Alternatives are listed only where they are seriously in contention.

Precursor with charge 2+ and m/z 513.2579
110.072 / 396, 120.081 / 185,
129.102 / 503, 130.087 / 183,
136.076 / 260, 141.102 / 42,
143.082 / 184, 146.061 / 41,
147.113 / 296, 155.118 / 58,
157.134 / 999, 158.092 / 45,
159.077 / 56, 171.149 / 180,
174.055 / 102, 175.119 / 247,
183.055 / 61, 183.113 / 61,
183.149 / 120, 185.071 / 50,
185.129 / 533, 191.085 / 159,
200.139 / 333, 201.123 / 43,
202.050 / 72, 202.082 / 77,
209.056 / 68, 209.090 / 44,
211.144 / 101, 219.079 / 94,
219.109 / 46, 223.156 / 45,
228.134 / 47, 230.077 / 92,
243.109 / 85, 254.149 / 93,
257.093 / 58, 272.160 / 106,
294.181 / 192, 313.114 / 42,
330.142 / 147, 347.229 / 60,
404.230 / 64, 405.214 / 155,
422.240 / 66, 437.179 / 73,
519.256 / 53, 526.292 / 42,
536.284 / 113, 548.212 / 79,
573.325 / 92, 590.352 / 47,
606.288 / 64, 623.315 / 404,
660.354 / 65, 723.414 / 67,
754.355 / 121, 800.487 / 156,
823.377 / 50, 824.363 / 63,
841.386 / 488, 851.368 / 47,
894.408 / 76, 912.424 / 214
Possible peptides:
1. LASMSNQFK [almost certain, 99%]
Modified residues: none
Chemical formula: C44H72N12O14S
Theoretical neutral mass: 1024.5012 Da
Mass error: +0.1 ppm
Share of listed intensity explained: 61%
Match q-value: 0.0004
Neutral mass: 1024.501 Da
Order not fixed by the main ion series: none
Peak identities:
* 147.113 = y1 +K
* 294.181 = y2 +F
* 422.240 = y3 +Q
* 536.284 = y4 +N
* 623.315 = y5 +S
* 754.355 = y6 +M
* 841.386 = y7 +S
* 912.424 = y8 +A
* 185.129 = b2 +LA
* 272.160 = b3 +S
* 129.102 = y1-H2O
* 130.087 = y1-NH3
* 404.230 = y3-H2O
* 405.214 = y3-NH3
* 519.256 = y4-NH3
* 606.288 = y5-NH3
* 823.377 = y7-H2O
* 824.363 = y7-NH3
* 894.408 = y8-H2O
* 254.149 = b3-H2O
* 157.134 = a2
* 159.077 = internal-AS
* 191.085 = internal-SM-CO
* 202.082 = internal-SN
* 219.079 = internal-SM
* 243.109 = internal-NQ
* 330.142 = internal-SNQ
* 120.081 = imm F

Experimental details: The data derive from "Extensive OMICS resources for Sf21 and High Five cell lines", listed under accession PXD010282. The study covers Spodoptera frugiperda and Trichoplusia ni. Sample conditions: strain: Sf21; material: cells; extract: tryptic peptides, high pH reversed-phase prefractionated; method: MaxQuant Andromeda peak list, HCD FTMS. The sample was digested using trypsin. Note that fragments of known charge are reported as if singly charged.